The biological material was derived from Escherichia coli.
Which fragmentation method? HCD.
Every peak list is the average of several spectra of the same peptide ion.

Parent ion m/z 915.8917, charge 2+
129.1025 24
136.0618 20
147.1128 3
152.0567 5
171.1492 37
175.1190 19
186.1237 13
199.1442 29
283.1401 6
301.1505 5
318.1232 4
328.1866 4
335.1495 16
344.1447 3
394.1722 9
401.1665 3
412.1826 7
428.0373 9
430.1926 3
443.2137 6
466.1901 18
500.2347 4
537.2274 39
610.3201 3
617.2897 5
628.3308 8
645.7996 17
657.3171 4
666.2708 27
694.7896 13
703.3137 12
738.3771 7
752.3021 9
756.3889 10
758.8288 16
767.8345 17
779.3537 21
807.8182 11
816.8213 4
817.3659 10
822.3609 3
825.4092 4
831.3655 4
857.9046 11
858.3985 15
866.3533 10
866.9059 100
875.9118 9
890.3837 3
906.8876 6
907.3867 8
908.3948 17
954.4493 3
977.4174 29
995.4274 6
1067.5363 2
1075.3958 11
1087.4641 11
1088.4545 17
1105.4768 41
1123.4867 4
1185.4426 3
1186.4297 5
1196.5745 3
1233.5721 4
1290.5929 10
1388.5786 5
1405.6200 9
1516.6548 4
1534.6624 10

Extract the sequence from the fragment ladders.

The precursor m/z of 915.8917 at charge 2+ translates to a neutral mass of 1829.769 Da.

Take water plus a proton (19.018) as the start and read the y series from the C-terminus:
y1 175.1190: +156.1012 = R
y 335.1495: +160.0305 = a gap that fits C + G (order open)
y 466.1901: +131.0406 = M
y 537.2274: +71.0373 = A
y 666.2708: +129.0434 = E
y 779.3537: +113.0829 = L/I
y 908.3948: +129.0411 = E
y 1075.3958: +167.0010 = S(+79.97)
y 1388.5786: +313.1828 = a gap that this step does not resolve
From the end of the y ladder to the whole peptide (MH+): 442.20 = a gap that this step does not resolve

In the b series, reading runs from the N-terminus and begins at a proton (1.007):
b2 199.1442: +198.1369 = tentatively V + V
b3 328.1866: +129.0424 = E
b4 443.2137: +115.0271 = D
b5 500.2347: +57.0210 = G
b6 628.3308: +128.0961 = K
b7 756.3889: +128.0581 = Q

That gives (198.1369 Da)EDGKQS[+79.9663]ELEAM(160.0305 Da)R; these steps do not settle the rest. Each L may be isoleucine.

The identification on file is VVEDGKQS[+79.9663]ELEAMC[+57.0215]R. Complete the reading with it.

The gap of 198.1369 is VV, calculated 198.137.
The gap of 160.0305 is C[+57.0215], calculated 160.031.
Total: 1829.769 Da calculated, 1829.769 Da from the precursor.

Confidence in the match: 0.99
Ion assignments:
171.15,a2
175.12,y1
186.12,internal GK
199.14,b2
301.15,internal DGK
318.12,y2-NH3
328.19,b3
335.15,y2
344.14,internal VED
401.17,internal VEDG
430.19,internal EDGK
443.21,b4
466.19,y3
500.23,b5
537.23,y4
610.32,b6-H2O
617.29,y10-H3PO4++
628.33,b6
645.80,y11-H3PO4++
666.27,y5
694.79,y11++
703.31,y12-H3PO4++
738.38,b7-H2O
752.30,y12++
756.39,b7
767.83,y13-H3PO4++
779.35,y6
807.82,y13-H2O++
816.82,y13++
817.37,y14-H3PO4++
825.41,b8-H3PO4
866.35,y14++
866.91,prec-H3PO4++
890.38,y7-H2O
906.89,prec-H2O++
907.39,prec-NH3++
908.39,y7
954.45,b9-H3PO4
977.42,y8-H3PO4
1067.54,b10-H3PO4
1075.40,y8
1105.48,y9-H3PO4
1185.44,y9-H2O
1186.43,y9-NH3
1196.57,b11-H3PO4
1233.57,y10-H3PO4
1290.59,y11-H3PO4
1388.58,y11
1405.62,y12-H3PO4
1534.66,y13-H3PO4